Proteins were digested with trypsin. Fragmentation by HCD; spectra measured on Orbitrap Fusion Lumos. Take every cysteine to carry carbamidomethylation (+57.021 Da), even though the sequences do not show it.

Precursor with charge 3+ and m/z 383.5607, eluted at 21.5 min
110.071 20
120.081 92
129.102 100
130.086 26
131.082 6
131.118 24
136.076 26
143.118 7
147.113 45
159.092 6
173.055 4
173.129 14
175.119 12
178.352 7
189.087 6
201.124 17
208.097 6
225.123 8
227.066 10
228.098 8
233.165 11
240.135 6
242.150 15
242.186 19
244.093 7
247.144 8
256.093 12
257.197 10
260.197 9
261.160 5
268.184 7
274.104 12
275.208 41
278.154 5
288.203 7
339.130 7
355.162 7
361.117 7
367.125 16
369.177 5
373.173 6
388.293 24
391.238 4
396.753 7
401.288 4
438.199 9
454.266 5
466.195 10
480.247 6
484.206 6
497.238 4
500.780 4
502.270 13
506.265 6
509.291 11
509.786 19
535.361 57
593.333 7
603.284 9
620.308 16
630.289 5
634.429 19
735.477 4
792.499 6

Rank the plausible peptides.
LQDGTVFLKK
Posterior probability: 99%

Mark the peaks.
| m/z | ion |
|---|---|
| 120.081 | imm(F) |
| 129.102 | y(1)-H2O |
| 130.086 | y(1)-NH3 |
| 147.113 | y(1) |
| 173.055 | int. DG |
| 173.129 | int. TV-CO |
| 201.124 | int. TV |
| 225.123 | b(2)-NH3 |
| 233.165 | int. FL-CO |
| 242.150 | b(2) |
| 242.186 | int. LK |
| 244.093 | int. QD |
| 247.144 | int. VF |
| 256.093 | int. DGT-H2O |
| 257.197 | y(2)-H2O |
| 261.160 | int. FL |
| 268.184 | y(4)^2 |
| 274.104 | int. DGT |
| 275.208 | y(2) |
| 373.173 | int. DGTV |
| 388.293 | y(3) |
| 396.753 | y(7)^2 |
| 454.266 | y(8)^2 |
| 497.238 | b(5)-H2O |
| 509.291 | y(9)-H2O^2 |
| 509.786 | y(9)-NH3^2 |
| 535.361 | y(4) |
| 634.429 | y(5) |
| 735.477 | y(6) |
| 792.499 | y(7) |

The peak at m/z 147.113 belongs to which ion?
m/z 147.113 is due to y(1), that is, the last residue (K), charge 1+.

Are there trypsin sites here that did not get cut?
The enzyme failed to cut after K9, giving a count of 1.

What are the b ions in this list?
b2.

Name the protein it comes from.
Peptidyl-prolyl cis-trans isomerase FKBP62 (FKBP62, Q38931), residues 301 to 310 (other genes whose proteins hold it: 3).